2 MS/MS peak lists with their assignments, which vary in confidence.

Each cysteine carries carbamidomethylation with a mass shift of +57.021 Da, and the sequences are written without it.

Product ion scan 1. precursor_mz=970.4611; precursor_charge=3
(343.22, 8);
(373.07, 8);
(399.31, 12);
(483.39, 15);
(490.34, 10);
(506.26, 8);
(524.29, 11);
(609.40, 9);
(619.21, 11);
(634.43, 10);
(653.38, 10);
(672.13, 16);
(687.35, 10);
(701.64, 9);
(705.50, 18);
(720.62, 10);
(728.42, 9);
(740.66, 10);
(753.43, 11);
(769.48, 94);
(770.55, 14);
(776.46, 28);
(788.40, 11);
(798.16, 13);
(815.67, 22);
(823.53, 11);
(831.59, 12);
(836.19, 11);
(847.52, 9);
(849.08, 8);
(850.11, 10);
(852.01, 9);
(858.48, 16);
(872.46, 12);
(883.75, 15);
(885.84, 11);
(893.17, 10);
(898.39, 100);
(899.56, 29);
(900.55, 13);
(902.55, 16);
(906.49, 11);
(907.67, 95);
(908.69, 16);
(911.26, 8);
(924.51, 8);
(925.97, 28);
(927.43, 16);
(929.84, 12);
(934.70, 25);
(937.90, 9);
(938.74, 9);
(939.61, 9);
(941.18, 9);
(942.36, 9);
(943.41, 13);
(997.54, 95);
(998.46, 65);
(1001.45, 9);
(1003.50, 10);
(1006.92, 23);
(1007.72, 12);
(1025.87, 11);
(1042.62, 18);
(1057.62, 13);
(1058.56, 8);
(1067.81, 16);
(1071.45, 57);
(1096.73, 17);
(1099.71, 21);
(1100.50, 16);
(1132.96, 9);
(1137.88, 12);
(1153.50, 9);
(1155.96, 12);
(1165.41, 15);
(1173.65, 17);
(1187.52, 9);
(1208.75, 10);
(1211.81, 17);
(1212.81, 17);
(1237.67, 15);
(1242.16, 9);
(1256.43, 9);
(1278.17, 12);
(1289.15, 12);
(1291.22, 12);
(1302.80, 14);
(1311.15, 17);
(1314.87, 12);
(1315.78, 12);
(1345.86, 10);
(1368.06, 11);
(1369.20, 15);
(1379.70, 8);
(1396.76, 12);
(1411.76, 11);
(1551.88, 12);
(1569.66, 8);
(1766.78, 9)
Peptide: EGVITVEEGKGLEDELDVVEGM(ox)QFDR
Probability: 0.99
Other possibilities: none found
PTMs: oxidation on M22
Peak labels: 898.39 [y7], 907.67 [b17++], 997.54 [y8], 769.48 [y6], 998.46 [y8 13C], 1071.45 [b20++], 899.56 [y7 13C], 934.70 [y16++], 1006.92 [b19++], 1099.71 [b11 or b21++], 1042.62 [b10], 1211.81 [y10], 1096.73 [y9], 770.55 [y6 13C], 399.31 [b4], 728.42 [b7 or y19+++], 1256.43 [y22++]

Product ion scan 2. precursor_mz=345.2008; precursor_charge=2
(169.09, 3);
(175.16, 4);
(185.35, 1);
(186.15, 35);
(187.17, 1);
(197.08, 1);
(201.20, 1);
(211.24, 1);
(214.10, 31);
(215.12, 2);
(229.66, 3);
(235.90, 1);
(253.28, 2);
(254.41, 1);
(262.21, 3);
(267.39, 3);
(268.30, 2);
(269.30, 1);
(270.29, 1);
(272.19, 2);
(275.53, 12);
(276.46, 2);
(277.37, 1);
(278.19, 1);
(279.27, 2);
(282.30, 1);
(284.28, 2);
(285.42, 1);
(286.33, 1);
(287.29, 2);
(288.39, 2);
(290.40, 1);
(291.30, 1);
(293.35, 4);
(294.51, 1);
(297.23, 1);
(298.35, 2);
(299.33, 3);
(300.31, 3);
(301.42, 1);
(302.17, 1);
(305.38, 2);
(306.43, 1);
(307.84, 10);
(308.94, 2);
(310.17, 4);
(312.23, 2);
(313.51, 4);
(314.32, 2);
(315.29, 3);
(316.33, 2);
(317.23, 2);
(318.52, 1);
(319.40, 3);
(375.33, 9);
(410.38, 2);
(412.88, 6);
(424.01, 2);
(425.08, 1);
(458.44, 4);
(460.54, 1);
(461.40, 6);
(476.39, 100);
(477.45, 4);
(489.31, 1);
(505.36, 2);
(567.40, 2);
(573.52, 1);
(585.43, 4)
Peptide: GVGTVTR
Probability: 0.55
Other possibilities: none found
Peak labels: 476.39 [y4], 186.15 [a3], 214.10 [b3], 307.84 [y6-H2O++], 375.33 [y3], 477.45 [y4 13C], 458.44 [y4-H2O], 175.16 [y1], 315.29 [b4]

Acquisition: Protease used: trypsin. The peptides were measured on LTQ Orbitrap XL ETD. Fragment tolerance: 0.5 m/z.